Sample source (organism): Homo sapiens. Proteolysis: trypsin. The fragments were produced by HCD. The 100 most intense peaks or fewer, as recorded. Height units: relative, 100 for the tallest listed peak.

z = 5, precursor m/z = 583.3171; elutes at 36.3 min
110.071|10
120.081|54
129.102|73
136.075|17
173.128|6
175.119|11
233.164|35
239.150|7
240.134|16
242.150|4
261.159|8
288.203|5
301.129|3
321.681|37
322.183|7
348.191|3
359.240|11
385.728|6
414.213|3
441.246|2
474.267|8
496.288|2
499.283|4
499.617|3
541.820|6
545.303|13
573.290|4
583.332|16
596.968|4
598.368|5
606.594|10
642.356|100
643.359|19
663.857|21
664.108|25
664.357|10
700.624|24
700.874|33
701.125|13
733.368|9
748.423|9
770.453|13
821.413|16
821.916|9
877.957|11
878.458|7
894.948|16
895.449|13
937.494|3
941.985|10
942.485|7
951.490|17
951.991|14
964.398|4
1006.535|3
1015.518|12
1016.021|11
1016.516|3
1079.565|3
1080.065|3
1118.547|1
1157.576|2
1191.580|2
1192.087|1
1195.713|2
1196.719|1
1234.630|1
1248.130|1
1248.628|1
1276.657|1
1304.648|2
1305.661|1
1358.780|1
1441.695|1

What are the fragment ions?
642.36: y6; 120.08: immonium F; 321.68: y6++; 233.16: a2; 643.36: y6 isotope; 136.08: immonium Y; 951.49: b16++; 951.99: b16++ isotope; 545.30: y5; 770.45: y7; 175.12: y1; 359.24: y3; 110.07: immonium H; 748.42: y13++; 474.27: y4; 261.16: b2; 322.18: y6++ isotope; 541.82: y10++; 385.73: y7++; 499.28: y13+++; 242.15: int. IQ; 573.29: b14+++; 301.13: int. HY; 348.19: a3; 414.21: int. LHY; 499.62: y13+++ isotope; 1304.65: b11; 1195.71: y11; 441.25: y8-NH3++; 1305.66: b11 isotope; 1196.72: y11 isotope; 1358.78: y12; 1276.66: a11

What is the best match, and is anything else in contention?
{"LFDDTREAEKVLHYLAIQKPADLAR": "very strong"}